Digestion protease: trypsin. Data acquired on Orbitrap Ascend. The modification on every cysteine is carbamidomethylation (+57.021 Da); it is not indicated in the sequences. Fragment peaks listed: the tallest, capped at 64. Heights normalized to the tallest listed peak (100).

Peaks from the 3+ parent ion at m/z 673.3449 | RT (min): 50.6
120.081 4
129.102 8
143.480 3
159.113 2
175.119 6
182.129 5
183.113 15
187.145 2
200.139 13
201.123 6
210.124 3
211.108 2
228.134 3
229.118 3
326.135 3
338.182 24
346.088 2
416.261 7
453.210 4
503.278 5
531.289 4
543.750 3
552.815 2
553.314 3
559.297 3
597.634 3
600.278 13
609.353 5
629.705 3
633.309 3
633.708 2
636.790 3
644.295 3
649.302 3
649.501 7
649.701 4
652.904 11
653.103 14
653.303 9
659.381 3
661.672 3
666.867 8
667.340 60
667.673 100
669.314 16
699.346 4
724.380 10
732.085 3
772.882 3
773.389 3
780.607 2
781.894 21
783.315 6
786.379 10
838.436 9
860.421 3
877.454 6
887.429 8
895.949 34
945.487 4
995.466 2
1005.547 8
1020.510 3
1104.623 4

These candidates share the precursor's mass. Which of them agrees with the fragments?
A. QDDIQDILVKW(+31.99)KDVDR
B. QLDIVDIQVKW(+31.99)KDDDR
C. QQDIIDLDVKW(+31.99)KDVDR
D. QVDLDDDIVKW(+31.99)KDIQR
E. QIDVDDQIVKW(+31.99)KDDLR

QVDLDDDIVKW(+31.99)KDIQR, listed as D. Counting the matched b and y ions gives 2 for A, 2 for B, 2 for C, 17 for D and 5 for E.

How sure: probable
Identified fragments: y1 at 175.119 | a2 at 200.139 | internal-DL-CO at 201.123 | b2-H2O at 210.124 | b2-NH3 at 211.108 | b2 at 228.134 | internal-DL at 229.118 | b3-NH3 at 326.135 | internal-DDD at 346.088 | y3 at 416.261 | y7++ at 503.278 | y4 at 531.289 | y8++ at 552.815 | y8++ iso1 at 553.314 | y13+++ at 559.297 | y14+++ at 597.634 | y9++ at 609.353 | y5 at 659.381 | y10++ at 666.867 | precursor-H2O+++ at 667.340 | precursor-NH3+++ at 667.673 | y11++ at 724.380 | y12-H2O++ at 772.882 | y12-H2O++ iso1 at 773.389 | y12++ at 781.894 | b7-H2O at 783.315 | y13++ at 838.436 | y6-NH3 at 860.421 | y6 at 877.454 | y14-NH3++ at 887.429 | y14++ at 895.949 | y15++ at 945.487 | b9-H2O at 995.466 | y7 at 1005.547 | y8 at 1104.623